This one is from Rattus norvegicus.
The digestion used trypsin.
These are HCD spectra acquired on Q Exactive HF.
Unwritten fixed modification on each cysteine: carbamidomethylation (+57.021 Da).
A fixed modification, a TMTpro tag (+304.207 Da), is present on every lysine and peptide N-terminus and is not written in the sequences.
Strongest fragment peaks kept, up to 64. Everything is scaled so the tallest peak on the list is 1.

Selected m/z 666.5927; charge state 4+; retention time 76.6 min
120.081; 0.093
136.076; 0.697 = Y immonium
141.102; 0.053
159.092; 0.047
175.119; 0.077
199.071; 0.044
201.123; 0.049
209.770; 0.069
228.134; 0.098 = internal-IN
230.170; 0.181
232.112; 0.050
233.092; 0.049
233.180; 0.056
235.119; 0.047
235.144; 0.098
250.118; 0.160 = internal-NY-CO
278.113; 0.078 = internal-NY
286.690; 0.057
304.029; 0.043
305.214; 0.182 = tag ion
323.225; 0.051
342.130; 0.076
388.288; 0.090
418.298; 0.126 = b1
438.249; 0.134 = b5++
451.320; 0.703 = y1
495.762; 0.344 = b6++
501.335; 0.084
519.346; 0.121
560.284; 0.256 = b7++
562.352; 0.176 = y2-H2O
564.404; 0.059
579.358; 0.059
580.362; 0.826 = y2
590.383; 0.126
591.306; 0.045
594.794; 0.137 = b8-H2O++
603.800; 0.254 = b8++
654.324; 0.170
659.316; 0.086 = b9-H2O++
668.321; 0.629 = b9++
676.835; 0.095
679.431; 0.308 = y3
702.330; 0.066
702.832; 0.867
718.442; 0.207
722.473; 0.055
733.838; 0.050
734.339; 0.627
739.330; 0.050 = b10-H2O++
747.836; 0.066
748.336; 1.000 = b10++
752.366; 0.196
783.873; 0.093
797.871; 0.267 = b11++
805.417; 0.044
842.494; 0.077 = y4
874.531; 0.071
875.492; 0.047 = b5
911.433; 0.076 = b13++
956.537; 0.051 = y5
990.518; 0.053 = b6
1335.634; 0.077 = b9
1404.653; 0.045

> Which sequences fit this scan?
1. LRGEDDESECVINYVEK | 0.99

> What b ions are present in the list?
b1, b5, b6, b7, b8, b9, b10, b11 and b13.

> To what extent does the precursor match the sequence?
Theoretical m/z = 666.5924, thus error = +0.4 ppm.